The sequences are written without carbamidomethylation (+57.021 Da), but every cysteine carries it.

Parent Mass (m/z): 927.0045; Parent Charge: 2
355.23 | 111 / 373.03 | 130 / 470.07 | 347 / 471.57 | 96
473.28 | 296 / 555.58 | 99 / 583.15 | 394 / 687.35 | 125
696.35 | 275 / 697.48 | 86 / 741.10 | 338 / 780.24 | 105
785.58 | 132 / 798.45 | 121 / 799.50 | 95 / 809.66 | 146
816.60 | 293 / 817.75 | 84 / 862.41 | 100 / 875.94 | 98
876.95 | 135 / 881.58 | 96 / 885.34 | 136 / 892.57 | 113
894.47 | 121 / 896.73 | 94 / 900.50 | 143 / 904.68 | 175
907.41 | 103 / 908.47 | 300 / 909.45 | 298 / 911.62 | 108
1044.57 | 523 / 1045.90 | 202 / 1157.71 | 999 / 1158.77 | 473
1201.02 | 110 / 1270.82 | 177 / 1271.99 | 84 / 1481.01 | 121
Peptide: (+27.99)-TENPLILIDEVDKIGR
Confidence in the match: 90%
Formula: C81H137N21O28
Theoretical neutral mass: 1851.9942 Da
Matched intensity: 65%
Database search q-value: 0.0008
From protein: Lon protease homolog, mitochondrial (LONP1, P36776)
Protein's organism: Homo sapiens
Peaks accounted for:
- 355.23: b(3)-H2O
- 373.03: b(3)
- 470.07: b(4)
- 473.28: y(4)
- 583.15: b(5)
- 687.35: y(6)
- 696.35: b(6)
- 697.48: b(6) M+1
- 741.10: y(13)(2+)
- 798.45: y(7)-H2O or y(14)(2+)
- 809.66: b(7)
- 816.60: y(7)
- 817.75: y(7) M+1
- 862.41: y(15)(2+)
- 1044.57: y(9)
- 1157.71: y(10)
- 1158.77: y(10) M+1
- 1270.82: y(11)
- 1271.99: y(11) M+1
- 1481.01: y(13)

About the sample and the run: Source species: Homo sapiens. Sample details: material: cells; genotype: Flag-p62 K264Q (acetylation-mimic) expression; treatment: pull-down bait Flag-p62-K264Q; extract: Flag-M2 affinity purification. Proteolytic enzyme: trypsin. Acquisition: CID on LTQ Orbitrap Elite. Fragment masses are of low resolution, good to about 0.5 m/z.